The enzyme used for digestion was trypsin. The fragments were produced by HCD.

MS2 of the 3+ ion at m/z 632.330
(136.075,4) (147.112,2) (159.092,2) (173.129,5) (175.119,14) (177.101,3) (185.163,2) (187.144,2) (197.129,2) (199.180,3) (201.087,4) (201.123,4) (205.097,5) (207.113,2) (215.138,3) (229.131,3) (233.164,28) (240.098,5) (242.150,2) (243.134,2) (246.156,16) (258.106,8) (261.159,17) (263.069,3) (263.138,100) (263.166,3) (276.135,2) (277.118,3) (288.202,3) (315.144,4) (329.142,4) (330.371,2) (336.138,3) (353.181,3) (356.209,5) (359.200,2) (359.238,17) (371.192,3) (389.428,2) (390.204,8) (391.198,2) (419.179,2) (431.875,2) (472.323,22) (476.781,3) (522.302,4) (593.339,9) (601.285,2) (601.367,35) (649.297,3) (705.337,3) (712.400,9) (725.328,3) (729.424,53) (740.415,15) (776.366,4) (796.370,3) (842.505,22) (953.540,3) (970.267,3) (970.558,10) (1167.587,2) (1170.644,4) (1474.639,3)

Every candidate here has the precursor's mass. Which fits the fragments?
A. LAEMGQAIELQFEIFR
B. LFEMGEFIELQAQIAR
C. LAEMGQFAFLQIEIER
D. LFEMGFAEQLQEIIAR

LFEMGFAEQLQEIIAR, choice D. Matching b and y ions: 1 for A, 5 for B, 1 for C and 13 for D.

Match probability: 99%
Matched peaks: 175.12 [y1]; 246.16 [y2]; 359.24 [y3]; 472.32 [y4]; 601.37 [y5]; 729.42 [y6]; 842.51 [y7]; 970.56 [y8]; 1170.64 [y10]; 261.16 [b2]; 390.20 [b3]; 725.33 [b6]; 796.37 [b7]; 229.13 [y2-NH3]; 712.40 [y6-NH3]; 356.21 [y6-H2O^2]; 953.54 [y8-NH3]; 476.78 [y8-H2O^2]; 233.16 [a2]; 177.10 [int(GF-CO)]; 201.09 [int(AE)]; 205.10 [int(GF)]; 215.14 [int(EI-CO)]; 240.10 [int(EQ-H2O)]; 242.15 [int(QL)]; 243.13 [int(EI)]; 258.11 [int(EQ)]; 276.14 [int(GFA)]; 277.12 [int(FE)]; 329.14 [int(AEQ)]; 336.14 [int(MGF)]; 353.18 [int(EQL-H2O)]; 371.19 [int(EQL)]